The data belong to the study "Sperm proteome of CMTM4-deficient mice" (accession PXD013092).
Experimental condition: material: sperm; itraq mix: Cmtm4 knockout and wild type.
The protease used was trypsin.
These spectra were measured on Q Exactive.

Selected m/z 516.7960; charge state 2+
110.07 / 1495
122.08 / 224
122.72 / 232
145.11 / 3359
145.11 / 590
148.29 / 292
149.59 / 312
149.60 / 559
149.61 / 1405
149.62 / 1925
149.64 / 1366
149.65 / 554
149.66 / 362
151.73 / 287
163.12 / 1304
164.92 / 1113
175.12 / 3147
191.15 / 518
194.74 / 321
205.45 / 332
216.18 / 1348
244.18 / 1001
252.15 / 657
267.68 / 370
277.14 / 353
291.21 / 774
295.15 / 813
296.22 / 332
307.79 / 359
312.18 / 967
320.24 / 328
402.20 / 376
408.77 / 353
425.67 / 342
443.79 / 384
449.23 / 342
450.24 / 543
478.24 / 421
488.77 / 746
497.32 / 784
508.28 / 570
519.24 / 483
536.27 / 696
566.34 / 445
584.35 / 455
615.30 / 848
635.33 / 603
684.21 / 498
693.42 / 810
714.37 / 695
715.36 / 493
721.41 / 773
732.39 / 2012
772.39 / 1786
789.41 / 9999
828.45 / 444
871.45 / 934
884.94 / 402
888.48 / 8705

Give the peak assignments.
175.12 -> y1; 312.18 -> y2; 449.23 -> y3; 536.27 -> y4; 635.33 -> y5; 732.39 -> y6; 789.41 -> y7; 244.18 -> b1; 497.32 -> b4; 584.35 -> b5; 721.41 -> b6; 295.15 -> y2-NH3; 519.24 -> y4-NH3; 714.37 -> y6-H2O; 715.36 -> y6-NH3; 772.39 -> y7-NH3; 566.34 -> b5-H2O; 216.18 -> a1; 693.42 -> a6; 508.28 -> precursor-NH3++; 110.07 -> immonium H; 145.11 -> cleaved tag

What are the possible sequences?
[+144.1021]-VGPVSHHR, confident, 99%

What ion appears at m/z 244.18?
The ion observed at m/z 244.18 is b1. It represents the first residue (V), charge 1+.